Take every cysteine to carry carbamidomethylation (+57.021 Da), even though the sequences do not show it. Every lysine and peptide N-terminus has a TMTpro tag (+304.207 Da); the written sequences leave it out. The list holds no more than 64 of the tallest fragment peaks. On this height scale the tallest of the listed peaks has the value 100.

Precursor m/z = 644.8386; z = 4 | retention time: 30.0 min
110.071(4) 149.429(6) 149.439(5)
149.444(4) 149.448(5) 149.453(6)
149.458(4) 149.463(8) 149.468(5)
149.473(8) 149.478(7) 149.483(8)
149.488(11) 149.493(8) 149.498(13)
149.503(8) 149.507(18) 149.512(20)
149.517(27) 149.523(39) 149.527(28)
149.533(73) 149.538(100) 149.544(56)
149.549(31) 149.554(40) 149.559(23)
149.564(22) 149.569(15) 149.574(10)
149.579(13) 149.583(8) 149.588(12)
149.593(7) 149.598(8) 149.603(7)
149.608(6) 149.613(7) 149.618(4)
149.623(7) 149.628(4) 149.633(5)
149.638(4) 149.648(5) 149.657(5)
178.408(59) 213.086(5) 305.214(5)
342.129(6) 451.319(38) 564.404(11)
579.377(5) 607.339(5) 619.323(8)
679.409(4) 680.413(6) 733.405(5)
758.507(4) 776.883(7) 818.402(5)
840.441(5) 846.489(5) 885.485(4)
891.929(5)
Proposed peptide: GWSHIHNTWETEETLK - 90%
Theoretical neutral mass: 2575.3316 Da
Explained intensity: 10%
Backbone bonds with an ion: 6 of 15
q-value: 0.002
Protein: Chromodomain-helicase-DNA-binding protein 1 (CHD1, O14646)
Position in protein: 324-339
Protein's organism: Homo sapiens
Neutral mass: 2575.325 Da
Stretches of unproven order: G1-I5, H6-T8, W9-E10, T11-E12, E13-T14
What each peak is: 451.319 = y_1 +K, 564.404 = y_2 +L, 885.485 = b_5, 619.323 = b_8 2+ +HNT, 776.883 = b_10 2+ +WE, 891.929 = b_12 2+ +TE, 818.402 = b_11-H2O 2+, 110.071 = immonium H, 305.214 = cleaved tag

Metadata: The sample was obtained from Homo sapiens. Peptides were produced with trypsin as the protease. MS/MS on Orbitrap Fusion Lumos, fragmentation by HCD.